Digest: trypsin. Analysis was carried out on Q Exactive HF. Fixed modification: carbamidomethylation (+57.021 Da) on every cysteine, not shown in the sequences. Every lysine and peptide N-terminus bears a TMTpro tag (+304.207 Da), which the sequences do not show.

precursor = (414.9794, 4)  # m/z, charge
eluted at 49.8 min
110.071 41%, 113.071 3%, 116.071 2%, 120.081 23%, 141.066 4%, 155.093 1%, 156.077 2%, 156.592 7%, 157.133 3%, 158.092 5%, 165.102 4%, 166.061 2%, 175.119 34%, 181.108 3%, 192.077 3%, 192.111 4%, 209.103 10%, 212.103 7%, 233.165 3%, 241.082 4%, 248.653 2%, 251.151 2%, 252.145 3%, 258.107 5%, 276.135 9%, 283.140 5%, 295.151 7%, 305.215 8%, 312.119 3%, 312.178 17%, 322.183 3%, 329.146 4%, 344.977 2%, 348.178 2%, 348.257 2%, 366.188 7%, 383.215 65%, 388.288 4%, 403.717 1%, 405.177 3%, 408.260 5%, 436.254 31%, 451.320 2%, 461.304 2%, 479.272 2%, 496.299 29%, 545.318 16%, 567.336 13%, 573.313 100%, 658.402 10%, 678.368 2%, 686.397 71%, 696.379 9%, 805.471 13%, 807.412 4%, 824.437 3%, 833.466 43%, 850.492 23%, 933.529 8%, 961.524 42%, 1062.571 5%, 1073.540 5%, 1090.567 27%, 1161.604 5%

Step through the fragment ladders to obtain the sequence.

For the precursor at m/z 414.9794 in charge state 4+, the neutral mass is 1655.888 Da.

The y ions, taken from the C-terminus, build up from water plus a proton (19.018):
y1 175.119: +156.101 = R
y2 312.178: +137.059 = H
y3 383.215: +71.037 = A
y4 496.299: +113.084 = L/I
y5 567.336: +71.037 = A
y6 696.379: +129.043 = E
y7 824.437: +128.058 = Q
Last y -> MH+ (whole peptide): 832.46 = an unresolved gap

For the b series, read from the N-terminus and start from a proton (1.007):
b1 436.254: +435.247 = M with the terminal +304.21
b2 573.313: +137.059 = H
b3 686.397: +113.084 = L/I
b4 833.466: +147.069 = F
b5 961.524: +128.058 = Q
b6 1090.567: +129.043 = E
b7 1161.604: +71.037 = A

The sequence assigned to this spectrum is MHLFQEAIAHR, and its computed mass is 1655.889 Da. The masses do not tell L from I, so that choice is not read from the ladders.

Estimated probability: 0.99
Peaks accounted for: 110.071 (imm H), 120.081 (imm F), 156.592 (y2++), 158.092 (y1-NH3), 175.119 (y1), 181.108 (int. AH-CO), 192.111 (y3++), 209.103 (int. AH), 248.653 (y4++), 251.151 (int. HL), 258.107 (int. QE), 276.135 (int. FQ), 295.151 (y2-NH3), 305.215 (tag ion), 312.178 (y2), 329.146 (int. QEA), 366.188 (y3-NH3), 383.215 (y3), 403.717 (y7-H2O++), 405.177 (int. FQE), 408.260 (a1), 436.254 (b1), 479.272 (y4-NH3), 496.299 (y4), 545.318 (a2), 567.336 (y5), 573.313 (b2), 658.402 (a3), 678.368 (y6-H2O), 686.397 (b3), 696.379 (y6), 805.471 (a4), 807.412 (y7-NH3), 824.437 (y7), 833.466 (b4), 933.529 (a5), 961.524 (b5), 1062.571 (a6), 1073.540 (b6-NH3), 1090.567 (b6), 1161.604 (b7)